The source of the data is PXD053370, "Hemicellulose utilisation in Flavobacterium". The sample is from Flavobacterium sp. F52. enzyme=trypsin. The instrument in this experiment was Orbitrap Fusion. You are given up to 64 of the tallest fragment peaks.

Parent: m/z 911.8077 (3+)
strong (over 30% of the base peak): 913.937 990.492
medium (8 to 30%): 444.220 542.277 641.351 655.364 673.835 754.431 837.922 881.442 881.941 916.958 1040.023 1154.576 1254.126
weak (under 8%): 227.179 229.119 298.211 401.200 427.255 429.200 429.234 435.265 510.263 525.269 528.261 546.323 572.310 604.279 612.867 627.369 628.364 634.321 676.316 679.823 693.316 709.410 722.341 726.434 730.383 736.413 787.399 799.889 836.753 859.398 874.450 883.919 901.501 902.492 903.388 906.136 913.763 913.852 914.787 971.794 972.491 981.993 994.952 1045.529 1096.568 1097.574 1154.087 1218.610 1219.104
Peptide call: LIAEDLVFASTNLPTEAYNVKPN(deam)GR
P(correct): 90%
Other possibilities: none found
Mods: deamidation on N23
Molecular formula: C122H193N31O40
Theoretical neutral mass: 2732.4021 Da
Share of listed intensity explained: 59%
Cleavages seen: 15 of 24
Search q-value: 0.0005
Precursor neutral mass: 2732.401 Da
Residues the ladder does not order: P14-E16, A17-V20, P22-R25
Labelled peaks:
- y18 2+, 990.492
- y16 2+ M+1, 881.941
- y17 2+, 916.958
- y19 2+, 1040.023
- b7, 754.431
- b6, 655.364
- b5, 542.277
- y16 2+, 881.442
- y15 2+, 837.922
- y4, 444.220
- y12 2+, 673.835
- y23 2+, 1254.126
- b8, 901.501
- a6, 627.369
- int IAED, 429.200
- y20 2+, 1096.568
- y14 2+, 787.399
- b2, 227.179
- precursor-NH3 3+, 906.136
- y22 2+ M+1, 1219.104
- y13 2+, 730.383
- y5, 572.310
- b4, 427.255
- y22 2+, 1218.610
- int DL, 229.119
- y21 2+, 1154.087
- a7, 726.434
- y18-NH3 2+, 981.993
- y9 2+, 510.263
- b3, 298.211
- b7-H2O, 736.413